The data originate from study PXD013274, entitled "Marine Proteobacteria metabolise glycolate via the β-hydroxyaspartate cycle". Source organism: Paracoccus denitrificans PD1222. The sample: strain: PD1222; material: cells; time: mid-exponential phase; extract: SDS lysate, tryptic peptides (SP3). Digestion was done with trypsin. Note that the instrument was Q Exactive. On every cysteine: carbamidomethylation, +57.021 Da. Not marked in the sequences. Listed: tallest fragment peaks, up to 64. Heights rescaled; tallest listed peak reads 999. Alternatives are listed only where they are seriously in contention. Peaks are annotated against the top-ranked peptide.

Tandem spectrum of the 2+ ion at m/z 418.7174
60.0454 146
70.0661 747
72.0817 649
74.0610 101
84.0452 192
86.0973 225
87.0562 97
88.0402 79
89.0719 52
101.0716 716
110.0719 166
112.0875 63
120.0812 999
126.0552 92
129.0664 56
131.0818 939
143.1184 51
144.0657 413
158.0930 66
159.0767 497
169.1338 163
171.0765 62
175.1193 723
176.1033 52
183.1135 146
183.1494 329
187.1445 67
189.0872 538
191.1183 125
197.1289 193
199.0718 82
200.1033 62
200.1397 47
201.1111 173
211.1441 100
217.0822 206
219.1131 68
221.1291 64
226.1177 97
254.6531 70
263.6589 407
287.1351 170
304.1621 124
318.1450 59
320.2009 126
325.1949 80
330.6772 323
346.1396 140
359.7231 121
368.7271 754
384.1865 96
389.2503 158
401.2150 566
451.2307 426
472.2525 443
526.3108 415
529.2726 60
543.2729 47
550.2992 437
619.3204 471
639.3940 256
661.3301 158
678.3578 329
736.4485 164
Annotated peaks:
175.1193 → y1
304.1621 → y2
451.2307 → y3
550.2992 → y4
678.3578 → y5
159.0767 → b2
287.1351 → b3
158.0930 → y1-NH3
661.3301 → y5-NH3
330.6772 → y5-H2O^2
60.0454 → a1
131.0818 → a2
72.0817 → V immonium
84.0452 → E-H2O immonium
101.0716 → Q immonium
112.0875 → R-NH3 immonium
120.0812 → F immonium
Possible identities:
* SAQVFER	0.99
Calculated monoisotopic mass: 835.4188 Da; Precursor error: +1.7 ppm; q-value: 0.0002; Protein match: Colicin V production protein (Pden_3940, A1B912); Position in protein: 148-154
Probable co-eluting peptide: VPLHTLR, 2+, precursor 418.26. Ions: b2 197.1289, y3 389.2503, y4 526.3108, y5 639.3940, y6 736.4485